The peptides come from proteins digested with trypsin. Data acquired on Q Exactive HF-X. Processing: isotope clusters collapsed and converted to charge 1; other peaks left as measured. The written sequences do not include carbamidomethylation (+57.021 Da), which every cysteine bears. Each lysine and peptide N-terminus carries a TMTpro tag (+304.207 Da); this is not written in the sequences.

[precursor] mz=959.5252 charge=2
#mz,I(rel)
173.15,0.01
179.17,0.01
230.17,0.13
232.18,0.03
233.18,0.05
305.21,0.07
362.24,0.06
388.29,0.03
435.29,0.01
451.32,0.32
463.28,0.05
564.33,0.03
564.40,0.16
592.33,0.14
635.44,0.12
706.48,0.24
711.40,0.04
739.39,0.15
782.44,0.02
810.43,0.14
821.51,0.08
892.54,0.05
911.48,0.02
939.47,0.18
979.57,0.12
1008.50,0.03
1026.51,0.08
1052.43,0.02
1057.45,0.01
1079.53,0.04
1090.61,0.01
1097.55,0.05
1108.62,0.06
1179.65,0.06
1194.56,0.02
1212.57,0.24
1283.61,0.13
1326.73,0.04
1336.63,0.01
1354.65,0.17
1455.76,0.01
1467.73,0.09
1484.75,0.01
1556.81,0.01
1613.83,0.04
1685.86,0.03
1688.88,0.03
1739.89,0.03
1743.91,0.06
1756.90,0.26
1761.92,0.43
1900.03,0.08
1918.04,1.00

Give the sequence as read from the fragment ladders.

The precursor at m/z 959.5252 with charge 2+ has a neutral mass of 1917.036 Da.

y series from the C-terminal end, starting value H2O + H+ (19.018):
y1 451.32: +432.30 = K(+304.21)
y2 564.40: +113.08 = L/I
y3 635.44: +71.04 = A
y4 706.48: +71.04 = A
y5 821.51: +115.03 = D
y6 892.54: +71.03 = A
y7 979.57: +87.03 = S
y8 1108.62: +129.05 = E
y9 1179.65: +71.03 = A
y10 1326.73: +147.08 = F
y11 1455.76: +129.03 = E
y12 1556.81: +101.05 = T
Remainder from the last y ion to MH+: 361.23 = G with the terminal +304.21

The b series is read from the N-terminus and starts from a proton (1.007):
b1 362.24: +361.23 = G with the terminal +304.21
b2 463.28: +101.04 = T
b3 592.33: +129.05 = E
b4 739.39: +147.06 = F
b5 810.43: +71.04 = A
b6 939.47: +129.04 = E
b7 1026.51: +87.04 = S
b8 1097.55: +71.04 = A
b9 1212.57: +115.02 = D
b10 1283.61: +71.04 = A
b11 1354.65: +71.04 = A
b12 1467.73: +113.08 = L/I
From the last b ion to the whole peptide (MH+ - H2O): 432.30 = K(+304.21)

GTEFAESADAALK, calculated mass 1917.034 Da, is the peptide that was matched. The mass differences alone cannot distinguish L from I.

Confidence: 99%
Fragment ions:
1918.04 prec
451.32 y1
706.48 y4
1212.57 b9
939.47 b6
1354.65 b11
564.40 y2
739.39 b4
592.33 b3
810.43 b5
1283.61 b10
635.44 y3
979.57 y7
1467.73 b12
821.51 y5
1026.51 b7
305.21 tag ion
362.24 b1
1179.65 y9
1108.62 y8
463.28 b2
892.54 y6
1097.55 b8
1326.73 y10
711.40 a4
1079.53 b8-H2O
1008.50 b7-H2O
564.33 a3
911.48 a6
782.44 a5
1194.56 b9-H2O
435.29 a2
1455.76 y11
1090.61 y8-H2O
1336.63 b11-H2O
1556.81 y12